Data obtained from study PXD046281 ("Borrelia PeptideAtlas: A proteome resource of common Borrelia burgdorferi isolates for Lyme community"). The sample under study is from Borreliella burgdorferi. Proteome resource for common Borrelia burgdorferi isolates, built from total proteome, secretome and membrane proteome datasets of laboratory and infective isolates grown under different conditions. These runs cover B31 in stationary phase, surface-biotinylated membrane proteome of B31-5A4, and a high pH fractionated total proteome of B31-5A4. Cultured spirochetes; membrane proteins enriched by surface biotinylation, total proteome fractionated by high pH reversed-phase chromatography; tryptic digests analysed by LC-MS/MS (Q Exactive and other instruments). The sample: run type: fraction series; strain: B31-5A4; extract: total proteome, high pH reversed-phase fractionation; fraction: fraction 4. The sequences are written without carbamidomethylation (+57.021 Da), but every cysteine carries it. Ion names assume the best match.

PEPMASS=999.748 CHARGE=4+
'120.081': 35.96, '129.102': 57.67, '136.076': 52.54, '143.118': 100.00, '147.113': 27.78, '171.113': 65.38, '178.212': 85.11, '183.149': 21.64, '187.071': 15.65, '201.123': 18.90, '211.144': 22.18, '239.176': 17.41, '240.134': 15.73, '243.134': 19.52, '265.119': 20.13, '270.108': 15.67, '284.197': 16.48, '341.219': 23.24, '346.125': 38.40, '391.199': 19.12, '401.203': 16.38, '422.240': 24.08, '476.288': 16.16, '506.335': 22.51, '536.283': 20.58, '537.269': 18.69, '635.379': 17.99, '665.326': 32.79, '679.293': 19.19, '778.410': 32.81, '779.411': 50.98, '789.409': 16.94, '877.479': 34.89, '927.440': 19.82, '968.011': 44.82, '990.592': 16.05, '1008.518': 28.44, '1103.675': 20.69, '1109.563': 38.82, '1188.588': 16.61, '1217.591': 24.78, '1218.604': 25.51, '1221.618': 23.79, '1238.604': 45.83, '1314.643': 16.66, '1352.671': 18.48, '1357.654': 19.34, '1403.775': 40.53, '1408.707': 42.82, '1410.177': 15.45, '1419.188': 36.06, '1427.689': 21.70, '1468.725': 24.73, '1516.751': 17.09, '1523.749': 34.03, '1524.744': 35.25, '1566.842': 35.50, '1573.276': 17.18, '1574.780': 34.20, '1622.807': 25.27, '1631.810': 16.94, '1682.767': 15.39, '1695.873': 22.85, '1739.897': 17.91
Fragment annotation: none made
Candidate: no peptide assigned